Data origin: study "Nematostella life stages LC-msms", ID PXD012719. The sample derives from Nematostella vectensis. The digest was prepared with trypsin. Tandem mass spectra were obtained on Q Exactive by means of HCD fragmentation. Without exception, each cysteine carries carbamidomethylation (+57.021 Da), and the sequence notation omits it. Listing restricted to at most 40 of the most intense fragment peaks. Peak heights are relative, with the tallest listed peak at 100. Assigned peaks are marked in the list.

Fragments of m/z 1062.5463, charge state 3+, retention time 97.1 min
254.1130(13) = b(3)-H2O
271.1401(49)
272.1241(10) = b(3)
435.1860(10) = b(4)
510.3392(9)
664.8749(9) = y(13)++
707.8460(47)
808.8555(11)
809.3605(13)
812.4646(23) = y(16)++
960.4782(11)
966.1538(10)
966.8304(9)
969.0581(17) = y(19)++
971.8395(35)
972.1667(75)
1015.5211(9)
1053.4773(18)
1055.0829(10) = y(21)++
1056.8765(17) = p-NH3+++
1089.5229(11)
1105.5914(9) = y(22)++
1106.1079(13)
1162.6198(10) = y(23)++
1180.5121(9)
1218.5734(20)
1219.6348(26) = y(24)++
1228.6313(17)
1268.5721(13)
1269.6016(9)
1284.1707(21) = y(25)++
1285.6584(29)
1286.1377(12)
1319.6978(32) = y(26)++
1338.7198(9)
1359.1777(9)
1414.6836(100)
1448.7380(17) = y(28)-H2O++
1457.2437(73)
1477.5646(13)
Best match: AAEYLAENNTGDNAKPVVSFIAGVTAPPGRR, 0.90
Chemical formula: C139H221N41O45
Theoretical neutral mass: 3184.6265 Da
Precursor mass error: -3.0 ppm
Matched intensity: 26%
Backbone bonds with an ion: 11 of 30
From protein: Succinate--CoA ligase [ADP/GDP-forming] subunit alpha, mitochondrial (NEMVEDRAFT_v1g246109, A7SLY9)
Residues: 246-276
Protein's organism: Nematostella vectensis
Neutral mass: 3184.617 Da
Order taken from the database: A1-E3, G11-D12, N13-K15, P16-V18, S19-R31